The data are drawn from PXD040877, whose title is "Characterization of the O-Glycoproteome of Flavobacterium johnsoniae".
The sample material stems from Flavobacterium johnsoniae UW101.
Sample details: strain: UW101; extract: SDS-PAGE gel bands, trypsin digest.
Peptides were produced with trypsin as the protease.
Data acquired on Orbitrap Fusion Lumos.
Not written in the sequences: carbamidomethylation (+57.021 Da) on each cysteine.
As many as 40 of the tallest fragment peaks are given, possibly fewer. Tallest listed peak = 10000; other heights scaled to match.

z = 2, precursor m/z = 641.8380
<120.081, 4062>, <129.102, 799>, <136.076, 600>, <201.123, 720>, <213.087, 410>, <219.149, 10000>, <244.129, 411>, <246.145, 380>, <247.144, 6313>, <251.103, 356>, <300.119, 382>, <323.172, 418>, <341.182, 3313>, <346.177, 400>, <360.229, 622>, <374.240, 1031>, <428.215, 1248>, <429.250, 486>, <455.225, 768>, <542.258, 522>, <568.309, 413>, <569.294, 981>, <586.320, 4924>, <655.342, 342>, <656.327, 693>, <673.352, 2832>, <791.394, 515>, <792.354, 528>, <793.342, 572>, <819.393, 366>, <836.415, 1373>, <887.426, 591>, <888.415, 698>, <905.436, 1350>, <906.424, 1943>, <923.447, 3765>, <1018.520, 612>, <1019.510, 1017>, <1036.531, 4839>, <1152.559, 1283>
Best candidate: FVLSYSPDKNL
Confidence: 0.99
Modifications: none
Error: +0.7 ppm
Intensity explained: 88%
Backbone bonds with an ion: 8 of 10
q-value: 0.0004
Organism: Flavobacterium johnsoniae
Observed mass: 1281.661 Da
Cleavage: one end was not made by the enzyme
Stretches of unproven order: P7-D8, N10-L11
Fragment matches: 120.081: immonium F; 136.076: immonium Y; 201.123: internal-LS; 213.087: internal-PD; 219.149: a2; 244.129: internal-DK; 246.145: y2; 247.144: b2; 251.103: internal-SY; 300.119: internal-SPD; 341.182: internal-PDK; 360.229: b3; 374.240: y3; 428.215: internal-SPDK; 429.250: b4-H2O; 455.225: internal-PDKN; 568.309: y10++; 569.294: y5-NH3; 586.320: y5; 655.342: y6-H2O; 656.327: y6-NH3; 673.352: y6; 819.393: y7-NH3; 836.415: y7; 905.436: y8-H2O; 906.424: y8-NH3; 923.447: y8; 1018.520: y9-H2O; 1036.531: y9